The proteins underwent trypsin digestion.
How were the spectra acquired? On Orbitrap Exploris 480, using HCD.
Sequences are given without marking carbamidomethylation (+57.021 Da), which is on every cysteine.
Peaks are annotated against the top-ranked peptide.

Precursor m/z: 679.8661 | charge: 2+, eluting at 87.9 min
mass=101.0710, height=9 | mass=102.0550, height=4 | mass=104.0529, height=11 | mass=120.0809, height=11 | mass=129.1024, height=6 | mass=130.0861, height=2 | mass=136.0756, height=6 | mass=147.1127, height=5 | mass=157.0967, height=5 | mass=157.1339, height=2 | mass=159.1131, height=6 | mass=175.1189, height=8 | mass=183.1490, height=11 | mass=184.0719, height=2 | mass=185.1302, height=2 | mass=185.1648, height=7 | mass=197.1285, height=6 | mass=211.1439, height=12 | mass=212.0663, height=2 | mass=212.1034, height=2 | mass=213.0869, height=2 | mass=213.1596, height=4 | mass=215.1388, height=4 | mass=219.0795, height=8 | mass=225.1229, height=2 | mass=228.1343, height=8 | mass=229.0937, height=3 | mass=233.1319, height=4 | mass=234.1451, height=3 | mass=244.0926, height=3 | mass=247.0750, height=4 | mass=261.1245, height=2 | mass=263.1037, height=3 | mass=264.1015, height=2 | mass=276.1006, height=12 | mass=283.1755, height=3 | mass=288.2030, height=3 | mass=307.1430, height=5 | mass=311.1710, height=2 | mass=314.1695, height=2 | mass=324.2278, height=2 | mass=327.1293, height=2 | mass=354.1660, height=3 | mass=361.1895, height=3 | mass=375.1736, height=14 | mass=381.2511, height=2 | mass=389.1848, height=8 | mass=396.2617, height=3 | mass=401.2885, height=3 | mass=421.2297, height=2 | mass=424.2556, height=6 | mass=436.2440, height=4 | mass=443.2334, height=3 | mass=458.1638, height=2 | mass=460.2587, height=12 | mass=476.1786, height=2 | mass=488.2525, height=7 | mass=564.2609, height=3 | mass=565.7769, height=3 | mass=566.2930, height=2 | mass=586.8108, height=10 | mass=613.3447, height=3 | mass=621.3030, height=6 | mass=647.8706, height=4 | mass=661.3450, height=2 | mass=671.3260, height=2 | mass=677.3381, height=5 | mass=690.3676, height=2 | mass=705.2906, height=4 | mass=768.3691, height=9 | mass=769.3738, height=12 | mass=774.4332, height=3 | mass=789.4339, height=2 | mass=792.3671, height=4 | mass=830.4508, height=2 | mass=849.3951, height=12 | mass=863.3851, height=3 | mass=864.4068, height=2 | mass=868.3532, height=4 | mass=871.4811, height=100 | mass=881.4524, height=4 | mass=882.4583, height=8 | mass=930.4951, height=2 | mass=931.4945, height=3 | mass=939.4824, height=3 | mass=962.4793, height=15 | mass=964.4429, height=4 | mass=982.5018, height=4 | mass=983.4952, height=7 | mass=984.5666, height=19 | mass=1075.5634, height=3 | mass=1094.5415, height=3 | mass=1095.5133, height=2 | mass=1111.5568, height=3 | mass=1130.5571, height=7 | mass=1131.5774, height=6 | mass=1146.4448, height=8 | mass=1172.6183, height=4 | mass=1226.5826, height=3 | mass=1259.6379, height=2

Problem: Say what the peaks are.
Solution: imm M = 104.0529, a2 = 129.1024, b2 = 157.0967, y1 = 175.1189, b3 = 228.1343, int. GAM[Oxidation] = 276.1006, y2 = 288.2030, b4-CH4SO = 311.1710, b4 = 375.1736, int. GAM[Oxidation]L = 389.1848, y3 = 401.2885, b5-CH4SO = 424.2556, y7++ = 436.2440, a5 = 460.2587, b5 = 488.2525, precursor-CH4SO++ = 647.8706, y6 = 774.4332, y7 = 871.4811, y8 = 984.5666

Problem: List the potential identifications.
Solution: VGAM[Oxidation]LPCNVILR (secure, 99%)
Likely also present: MDQTLFSNLCK, 2+, precursor 678.82. Ions: y1 = 147.1127, b2 = 247.0750, y2 = 307.1430, b4 = 476.1786, y5 = 621.3030, y6 = 768.3691, y7 = 881.4524, y8 = 982.5018